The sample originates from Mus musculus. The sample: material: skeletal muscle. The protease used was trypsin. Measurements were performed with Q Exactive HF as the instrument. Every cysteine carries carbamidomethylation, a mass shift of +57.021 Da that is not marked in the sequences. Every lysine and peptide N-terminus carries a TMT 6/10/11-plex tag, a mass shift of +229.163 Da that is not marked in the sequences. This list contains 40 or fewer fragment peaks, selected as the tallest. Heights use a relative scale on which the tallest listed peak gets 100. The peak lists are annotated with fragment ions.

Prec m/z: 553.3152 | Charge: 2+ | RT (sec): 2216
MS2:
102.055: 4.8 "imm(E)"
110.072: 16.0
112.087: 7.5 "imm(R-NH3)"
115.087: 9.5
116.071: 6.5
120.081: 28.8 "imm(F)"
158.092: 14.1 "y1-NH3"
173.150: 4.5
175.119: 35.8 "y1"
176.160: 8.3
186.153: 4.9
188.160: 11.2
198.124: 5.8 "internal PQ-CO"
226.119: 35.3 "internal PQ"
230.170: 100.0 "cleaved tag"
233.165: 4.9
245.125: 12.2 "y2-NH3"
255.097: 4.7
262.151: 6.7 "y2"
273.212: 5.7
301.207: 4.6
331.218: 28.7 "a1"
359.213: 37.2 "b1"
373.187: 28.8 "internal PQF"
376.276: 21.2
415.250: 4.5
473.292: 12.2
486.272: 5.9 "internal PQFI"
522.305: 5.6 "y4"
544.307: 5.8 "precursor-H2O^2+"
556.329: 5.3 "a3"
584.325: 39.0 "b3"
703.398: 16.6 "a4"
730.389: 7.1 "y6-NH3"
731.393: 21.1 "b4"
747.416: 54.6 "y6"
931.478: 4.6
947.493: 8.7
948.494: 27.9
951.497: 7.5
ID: EPQFISR
ID confidence: very high, 99%
Modified residues: only the fixed ones
Chemical formula: C47[13C]4H81N12[15N]O14
Calculated mass: 1104.6130 Da
Cleavages seen: 5 of 6
Taxon: Mus musculus
Neutral mass: 1104.616 Da
Residues the ladder does not order: P2-Q3